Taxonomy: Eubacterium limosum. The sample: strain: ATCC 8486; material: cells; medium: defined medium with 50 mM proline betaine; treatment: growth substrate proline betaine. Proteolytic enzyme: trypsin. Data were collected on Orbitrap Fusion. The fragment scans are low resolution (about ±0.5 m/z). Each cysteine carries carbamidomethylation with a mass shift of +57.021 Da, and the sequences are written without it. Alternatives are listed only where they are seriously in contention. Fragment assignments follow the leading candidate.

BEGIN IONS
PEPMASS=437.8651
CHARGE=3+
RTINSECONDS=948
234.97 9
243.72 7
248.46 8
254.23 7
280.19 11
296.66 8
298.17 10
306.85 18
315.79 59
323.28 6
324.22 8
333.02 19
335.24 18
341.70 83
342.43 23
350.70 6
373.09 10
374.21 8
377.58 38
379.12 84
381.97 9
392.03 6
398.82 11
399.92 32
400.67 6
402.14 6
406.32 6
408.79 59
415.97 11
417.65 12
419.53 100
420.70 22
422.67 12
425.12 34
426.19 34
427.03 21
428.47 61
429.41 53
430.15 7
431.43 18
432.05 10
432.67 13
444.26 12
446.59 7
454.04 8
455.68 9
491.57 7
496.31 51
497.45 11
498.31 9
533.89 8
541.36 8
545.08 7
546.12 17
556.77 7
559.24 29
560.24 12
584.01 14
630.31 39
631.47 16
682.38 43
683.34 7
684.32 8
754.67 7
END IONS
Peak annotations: {"280.19": "b5++", "306.85": "b6-H2O++", "315.79": "b6++", "335.24": "b7-H2O++", "341.70": "y6++", "377.58": "y7++", "408.79": "b8++", "425.12": "y3+", "432.05": "p-H2O+++", "444.26": "b9++", "496.31": "y4+", "497.45": "y4+ isotope", "541.36": "b5-H2O+", "559.24": "b5+", "560.24": "b5+ isotope", "630.31": "b6+", "631.47": "b6+ isotope", "682.38": "y6+", "683.34": "y6+ isotope"}
Sequences that fit:
* TRDDAAGEAYDK [90%]
PTMs: none
Molecular formula: C53H82N16O23
Monoisotopic mass: 1310.5739 Da
Intensity explained: 42%
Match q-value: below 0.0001
Measured neutral mass: 1310.573 Da